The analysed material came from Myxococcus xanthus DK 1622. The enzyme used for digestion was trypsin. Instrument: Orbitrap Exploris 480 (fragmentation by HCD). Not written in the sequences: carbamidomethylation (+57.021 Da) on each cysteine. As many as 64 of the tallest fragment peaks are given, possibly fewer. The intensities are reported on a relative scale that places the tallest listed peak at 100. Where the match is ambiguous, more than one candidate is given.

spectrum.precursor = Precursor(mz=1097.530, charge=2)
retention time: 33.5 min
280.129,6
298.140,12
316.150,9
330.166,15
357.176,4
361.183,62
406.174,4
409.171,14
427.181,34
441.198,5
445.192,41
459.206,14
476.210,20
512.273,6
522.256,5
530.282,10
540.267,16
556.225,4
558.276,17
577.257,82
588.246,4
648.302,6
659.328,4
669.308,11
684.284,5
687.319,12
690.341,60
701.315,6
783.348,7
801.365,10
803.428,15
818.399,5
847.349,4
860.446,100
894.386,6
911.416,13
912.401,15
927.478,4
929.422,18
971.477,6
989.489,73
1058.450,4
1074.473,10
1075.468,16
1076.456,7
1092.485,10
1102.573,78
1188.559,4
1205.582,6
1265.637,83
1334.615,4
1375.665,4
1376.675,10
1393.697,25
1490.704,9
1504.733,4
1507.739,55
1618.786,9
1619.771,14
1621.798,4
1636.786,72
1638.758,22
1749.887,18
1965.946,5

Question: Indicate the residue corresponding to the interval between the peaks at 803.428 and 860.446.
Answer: Between the peaks lies a gap of 57.018, matching glycine (G), for which the residue mass is 57.021.

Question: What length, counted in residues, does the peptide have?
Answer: 19 amino acid residues.

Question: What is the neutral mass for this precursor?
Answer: 2193.045 Da; that is (m/z − 1.00728) times 2.

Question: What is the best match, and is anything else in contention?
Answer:
1) EVSEIENQYLEGLITDGER [0.99]

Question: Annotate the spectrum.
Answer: b3-H2O+ = 298.140, b3+ = 316.150, int. SEI = 330.166, int. IEN = 357.176, y3+ = 361.183, int. NQY = 406.174, b4-H2O+ = 427.181, b4+ = 445.192, int. SEIE = 459.206, y4+ = 476.210, a5+ = 530.282, b5-H2O+ = 540.267, b5+ = 558.276, y5+ = 577.257, a6+ = 659.328, b6-H2O+ = 669.308, b6+ = 687.319, y6+ = 690.341, b7-H2O+ = 783.348, b7+ = 801.365, y7+ = 803.428, y8+ = 860.446, b8-H2O+ = 911.416, b8-NH3+ = 912.401, b8+ = 929.422, y9-H2O+ = 971.477, y9+ = 989.489, b9-H2O+ = 1074.473, b9-NH3+ = 1075.468, b9+ = 1092.485, y10+ = 1102.573, y11+ = 1265.637, b11+ = 1334.615, y12-NH3+ = 1376.675, y12+ = 1393.697, y13-NH3+ = 1490.704, y13+ = 1507.739, y14-H2O+ = 1618.786, y14+ = 1636.786, y17+ = 1965.946

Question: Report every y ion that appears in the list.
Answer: y3, y4, y5, y6, y7, y8, y9, y10, y11, y12, y13, y14 and y17.